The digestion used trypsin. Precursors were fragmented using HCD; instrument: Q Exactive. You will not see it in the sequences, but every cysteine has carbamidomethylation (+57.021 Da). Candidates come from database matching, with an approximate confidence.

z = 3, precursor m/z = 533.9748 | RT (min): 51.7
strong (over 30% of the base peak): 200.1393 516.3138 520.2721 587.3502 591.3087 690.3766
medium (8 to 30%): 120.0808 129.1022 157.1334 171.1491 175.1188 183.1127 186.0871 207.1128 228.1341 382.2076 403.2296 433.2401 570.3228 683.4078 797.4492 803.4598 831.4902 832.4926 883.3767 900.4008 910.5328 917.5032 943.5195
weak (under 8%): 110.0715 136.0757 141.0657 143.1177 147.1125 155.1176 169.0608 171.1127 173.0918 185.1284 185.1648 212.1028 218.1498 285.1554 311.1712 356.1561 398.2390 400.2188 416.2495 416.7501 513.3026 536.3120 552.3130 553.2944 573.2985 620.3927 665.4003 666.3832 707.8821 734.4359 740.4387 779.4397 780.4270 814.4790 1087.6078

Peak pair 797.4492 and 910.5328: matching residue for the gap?
The match is leucine or isoleucine (L/I): gap 113.0836, residue mass 113.0841.

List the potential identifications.
NLTALGLNLVASGGTAK - firm, 99%

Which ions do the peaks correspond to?
147.1125  y1
218.1498  y2
433.2401  y5
520.2721  y6
591.3087  y7
690.3766  y8
803.4598  y9
917.5032  y10
1087.6078  y12
228.1341  b2
400.2188  b4
513.3026  b5
570.3228  b6
683.4078  b7
797.4492  b8
910.5328  b9
129.1022  y1-H2O
573.2985  y7-H2O
734.4359  y16-H2O++
311.1712  b3-H2O
382.2076  b4-H2O
552.3130  b6-H2O
553.2944  b6-NH3
665.4003  b7-H2O
666.3832  b7-NH3
779.4397  b8-H2O
780.4270  b8-NH3
200.1393  a2
143.1177  int. LG-CO
157.1334  int. AL-CO
171.1127  int. LG
173.0918  int. TA
185.1284  int. AL
285.1554  int. GLN
398.2390  int. LGLN